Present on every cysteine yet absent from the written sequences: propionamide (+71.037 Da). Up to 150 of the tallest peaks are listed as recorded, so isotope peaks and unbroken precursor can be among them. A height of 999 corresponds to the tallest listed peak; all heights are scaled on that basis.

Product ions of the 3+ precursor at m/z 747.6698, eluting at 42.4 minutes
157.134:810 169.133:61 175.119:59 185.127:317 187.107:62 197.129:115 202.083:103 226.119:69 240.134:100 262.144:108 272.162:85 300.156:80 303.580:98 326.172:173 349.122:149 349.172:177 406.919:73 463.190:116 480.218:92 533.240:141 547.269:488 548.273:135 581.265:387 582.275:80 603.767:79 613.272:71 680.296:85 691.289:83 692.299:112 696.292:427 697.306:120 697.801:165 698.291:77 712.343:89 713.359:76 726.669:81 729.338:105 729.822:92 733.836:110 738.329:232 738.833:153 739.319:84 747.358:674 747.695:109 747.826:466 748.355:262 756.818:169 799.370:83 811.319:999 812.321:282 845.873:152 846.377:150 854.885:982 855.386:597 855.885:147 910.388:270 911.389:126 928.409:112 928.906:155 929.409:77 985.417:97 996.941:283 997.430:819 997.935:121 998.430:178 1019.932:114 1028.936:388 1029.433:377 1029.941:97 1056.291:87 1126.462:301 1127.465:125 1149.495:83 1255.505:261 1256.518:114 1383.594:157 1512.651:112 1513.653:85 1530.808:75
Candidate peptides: {"ALSNM(+15.99)PVEKEESVDDTW(+31.99)SR": 0.90}
Molecular formula: C92H145N25O38S; Theoretical neutral mass: 2239.9903 Da; Bonds covered: 15 of 18; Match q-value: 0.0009; Protein: Aminopeptidase (ENPEP, F1MEM5); Protein positions: 257-275; Taxon: Bos taurus; Residues whose order the peaks leave open: A1-L2, P6-V7, W17-S18
Labelled peaks:
| m/z | ion |
|---|---|
| 157.134 | a2+ |
| 169.133 | internal PV-CO |
| 175.119 | y1+ |
| 185.127 | b2+ |
| 187.107 | internal SV |
| 197.129 | internal PV |
| 202.083 | internal SN |
| 272.162 | b3+ |
| 326.172 | internal PVE |
| 463.190 | y3-NH3+ |
| 480.218 | y3+ |
| 533.240 | b5+ |
| 581.265 | y4+ |
| 613.272 | b6-NH3+ |
| 692.299 | y11++ |
| 696.292 | y5+ |
| 712.343 | b7-NH3+ |
| 756.818 | y12++ |
| 811.319 | y6+ |
| 812.321 | y6+ M+1 |
| 845.873 | y14-H2O++ |
| 846.377 | y14-H2O++ M+1 |
| 854.885 | y14++ |
| 855.386 | y14++ M+1 |
| 855.885 | y14++ M+2 |
| 910.388 | y7+ |
| 911.389 | y7+ M+1 |
| 928.409 | y15++ |
| 928.906 | y15++ M+1 |
| 929.409 | y15++ M+2 |
| 985.417 | y16++ |
| 996.941 | y17-CH4SO++ |
| 997.430 | y8+ |
| 998.430 | y8+ M+1 |
| 1019.932 | y17-H2O++ |
| 1028.936 | y17++ |
| 1029.433 | y17++ M+1 |
| 1029.941 | y17++ M+2 |
| 1126.462 | y9+ |
| 1127.465 | y9+ M+1 |
| 1255.505 | y10+ |
| 1256.518 | y10+ M+1 |
| 1383.594 | y11+ |
| 1512.651 | y12+ |
| 1513.653 | y12+ M+1 |

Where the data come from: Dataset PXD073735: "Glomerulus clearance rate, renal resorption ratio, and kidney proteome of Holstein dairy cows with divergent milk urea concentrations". The analysed material came from Bos taurus. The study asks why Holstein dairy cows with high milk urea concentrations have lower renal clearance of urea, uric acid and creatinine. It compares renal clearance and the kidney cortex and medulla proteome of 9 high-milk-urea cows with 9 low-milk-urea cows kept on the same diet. Sample conditions: strain: German Holstein; material: kidney cortex and medulla; medium: total mixed ration, 15% crude protein. The proteins were cleaved with trypsin. The data come from Q Exactive HF.